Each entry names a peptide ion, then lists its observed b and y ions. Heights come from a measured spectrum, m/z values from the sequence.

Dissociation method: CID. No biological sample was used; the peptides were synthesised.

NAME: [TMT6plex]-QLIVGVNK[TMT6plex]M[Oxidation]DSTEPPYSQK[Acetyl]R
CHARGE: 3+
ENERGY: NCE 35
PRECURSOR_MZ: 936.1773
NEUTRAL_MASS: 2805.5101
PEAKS
345.224, 1% "y2+"
358.229, 12% "b1+"
459.246, 4% "y7++"
471.313, 16% "b2+"
473.283, 9% "y3+"
560.315, 5% "y4+"
584.397, 23% "b3+"
655.932, 9% "b8++"
683.465, 17% "b4+"
723.378, 3% "y5+"
729.449, 5% "b9++"
740.487, 6% "b5+"
748.838, 3% "y12++"
786.963, 53% "b10++"
820.431, 5% "y6+"
830.479, 6% "b11++"
839.555, 10% "b6+"
881.003, 9% "b12++"
917.484, 100% "y7+"
927.467, 8% "y13++"
945.524, 16% "b13++"
953.598, 5% "b7+"
984.488, 6% "y14++"
994.050, 2% "b14++"
1034.023, 3% "y15++"
1046.526, 6% "y8+"
1062.533, 14% "y16++"
1112.068, 16% "y17++"
1124.108, 4% "b16++"
1147.574, 3% "y9+"
1167.624, 6% "b17++"
1168.609, 16% "y18++"
1225.152, 15% "y19++"
1234.606, 45% "y10+"
1310.856, 1% "b8+"
1316.706, 6% "b19++"
1349.633, 3% "y11+"
1496.669, 2% "y12+"

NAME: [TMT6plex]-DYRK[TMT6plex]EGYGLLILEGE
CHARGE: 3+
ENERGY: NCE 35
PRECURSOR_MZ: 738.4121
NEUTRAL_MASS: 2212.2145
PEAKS
334.124, 2% "y3+"
345.197, 22% "b1+"
447.209, 3% "y4+"
575.835, 12% "b5++"
604.345, 2% "b6++"
664.362, 6% "b3+"
673.377, 2% "y6+"
685.877, 5% "b7++"
714.388, 3% "b8++"
770.930, 19% "b9++"
827.472, 75% "b10++"
884.014, 100% "b11++"
935.020, 66% "y14++"
940.556, 52% "b12++"
1005.077, 37% "b13++"
1006.546, 19% "y9+"
1021.620, 2% "b4+"
1033.588, 12% "b14++"

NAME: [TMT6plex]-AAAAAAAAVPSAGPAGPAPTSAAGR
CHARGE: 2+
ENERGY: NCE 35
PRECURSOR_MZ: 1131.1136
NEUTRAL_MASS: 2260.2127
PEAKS
372.244, 3% "b2+"
443.282, 6% "b3+"
514.319, 10% "b4+"
585.356, 15% "b5+"
656.393, 19% "b6+"
659.347, 3% "y7+"
727.430, 25% "b7+"
798.467, 49% "b8+"
827.437, 3% "y9+"
884.458, 4% "y10+"
897.536, 57% "b9+"
1052.548, 5% "y12+"
1109.570, 7% "y13+"
1180.607, 2% "y14+"
1209.679, 2% "b13+"
1267.639, 2% "y15+"
1364.692, 100% "y16+"
1377.769, 1% "b15+"
1463.760, 15% "y17+"
1534.797, 14% "y18+"
1602.880, 2% "b18+"
1605.834, 9% "y19+"
1676.871, 7% "y20+"
1747.909, 4% "y21+"
1818.946, 2% "y22+"
1889.983, 1% "y23+"

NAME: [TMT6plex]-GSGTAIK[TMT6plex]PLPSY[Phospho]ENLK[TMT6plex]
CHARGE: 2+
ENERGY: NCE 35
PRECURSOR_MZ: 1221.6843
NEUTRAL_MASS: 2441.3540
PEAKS
374.224, 1% "b2+"
376.276, 8% "y1+"
431.245, 4% "b3+"
489.360, 7% "y2+"
532.293, 10% "b4+"
585.866, 6% "b8++"
603.330, 31% "b5+"
642.408, 1% "b9++"
716.414, 34% "b6+"
732.445, 3% "y4+"
734.450, 4% "b11++"
855.965, 1% "b12++"
863.981, 6% "y10++"
920.487, 4% "b13++"
956.042, 2% "y12++"
975.475, 3% "y5+"
977.508, 5% "b14++"
1034.050, 2% "b15++"
1035.076, 8% "y14++"
1062.507, 14% "y6+"
1073.672, 100% "b7+"
1078.592, 2% "y15++"
1159.560, 92% "y7+"
1170.725, 2% "b8+"
1272.644, 34% "y8+"
1283.809, 28% "b9+"
1369.697, 57% "y9+"
1380.861, 1% "b10+"
1467.894, 1% "b11+"
1710.923, 3% "b12+"
1726.954, 10% "y10+"
1840.039, 3% "y11+"
1954.009, 1% "b14+"

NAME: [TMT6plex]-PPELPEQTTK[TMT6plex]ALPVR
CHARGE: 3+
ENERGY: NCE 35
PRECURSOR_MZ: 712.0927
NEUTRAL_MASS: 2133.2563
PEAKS
371.240, 16% "y3+"
456.813, 4% "y6++"
484.324, 7% "y4+"
507.337, 7% "y7++"
553.318, 41% "b3+"
555.361, 12% "y5+"
557.861, 7% "y8++"
621.890, 32% "y9++"
666.402, 45% "b4+"
686.411, 3% "y10++"
734.938, 28% "y11++"
763.455, 1% "b5+"
790.458, 31% "b10++"
791.480, 66% "y12++"
825.977, 30% "b11++"
856.001, 5% "y13++"
882.519, 100% "b12++"
892.498, 27% "b6+"
904.528, 81% "y14++"
912.619, 5% "y6+"
931.045, 14% "b13++"
980.580, 42% "b14++"
1013.667, 5% "y7+"
1020.556, 4% "b7+"
1114.715, 7% "y8+"
1121.604, 1% "b8+"
1242.773, 4% "y9+"
1468.869, 20% "y11+"
1581.953, 1% "y12+"
1808.048, 4% "y14+"